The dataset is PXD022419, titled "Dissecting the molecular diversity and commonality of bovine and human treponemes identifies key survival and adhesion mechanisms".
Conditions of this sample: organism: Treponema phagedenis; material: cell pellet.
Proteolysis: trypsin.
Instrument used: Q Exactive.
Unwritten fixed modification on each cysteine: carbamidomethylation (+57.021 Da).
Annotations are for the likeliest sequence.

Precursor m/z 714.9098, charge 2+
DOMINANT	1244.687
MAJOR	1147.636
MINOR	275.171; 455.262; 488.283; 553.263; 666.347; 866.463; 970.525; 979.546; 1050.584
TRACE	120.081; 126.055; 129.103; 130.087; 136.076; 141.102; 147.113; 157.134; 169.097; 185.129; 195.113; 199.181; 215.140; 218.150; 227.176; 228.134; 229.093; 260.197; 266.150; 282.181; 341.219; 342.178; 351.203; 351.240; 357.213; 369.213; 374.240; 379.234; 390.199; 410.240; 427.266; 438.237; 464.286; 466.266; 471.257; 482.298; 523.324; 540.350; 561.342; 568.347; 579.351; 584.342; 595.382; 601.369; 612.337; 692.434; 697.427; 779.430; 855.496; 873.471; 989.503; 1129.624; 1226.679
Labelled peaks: 147.113 y1 +K | 218.150 y2 +A | 275.171 y3 +G | 390.199 y4 +N(deam) | 553.263 y5 +Y | 666.347 y6 +I | 779.430 y7 +I | 866.463 y8 +S | 979.546 y9 +L | 1050.584 y10 +A | 1147.636 y11 +P | 1244.687 y12 +P | 185.129 b2 +IA | 282.181 b3 +P | 379.234 b4 +P | 129.103 y1-H2O | 130.087 y1-NH3 | 1129.624 y11-H2O | 1226.679 y12-H2O | 157.134 a2 | 351.240 a4 | 141.102 internal AP-CO | 169.097 internal AP | 195.113 internal PP | 199.181 internal II-CO | 227.176 internal II | 266.150 internal APP | 369.213 internal PALS | 466.266 internal PPALS | 482.298 internal PALSI | 579.351 internal PPALSI | 595.382 internal PALSII | 136.076 imm. Y
Interpretation: IAPPALSIIYN(deam)GAK
Assignment confidence: secure, 99%
Formula: C67H109N15O19
Precursor error: +1.8 ppm
Matched intensity: 72%
Bond coverage: 12 of 13
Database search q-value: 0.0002
Protein: Protein-export membrane protein SecF (secF, A0A0B7GZZ2)
Protein positions: 50-63
Order not fixed by the main ion series: I1-A2